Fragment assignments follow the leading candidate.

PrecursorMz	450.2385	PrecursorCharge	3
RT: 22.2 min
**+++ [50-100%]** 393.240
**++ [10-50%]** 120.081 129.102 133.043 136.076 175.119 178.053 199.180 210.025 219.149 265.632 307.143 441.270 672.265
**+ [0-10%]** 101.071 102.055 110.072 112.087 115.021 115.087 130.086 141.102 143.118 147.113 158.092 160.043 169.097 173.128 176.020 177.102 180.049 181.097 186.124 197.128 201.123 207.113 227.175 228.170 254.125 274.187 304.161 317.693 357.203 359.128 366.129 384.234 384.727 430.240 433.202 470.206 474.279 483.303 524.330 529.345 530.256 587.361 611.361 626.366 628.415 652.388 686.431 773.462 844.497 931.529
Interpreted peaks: R-NH3 immonium at 112.087, C(cam) immonium at 133.043, y1-NH3 at 158.092, a2 at 173.128, y1 at 175.119, b2 at 201.123, y3 at 474.279, y4 at 587.361, y5 at 686.431, y6 at 773.462, y7 at 844.497, y8 at 931.529
Peptide: ISGC[Carbamidomethyl]SASVLNK[Carbamidomethyl]R (toss-up, 40%) or something else (toss-up, 60%)

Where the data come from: The biological source of the sample is Macrostomum lignano. Recorded for this sample: strain: DV1; material: adhesive footprints. Protease for the digest: trypsin. Acquired on Q Exactive with HCD.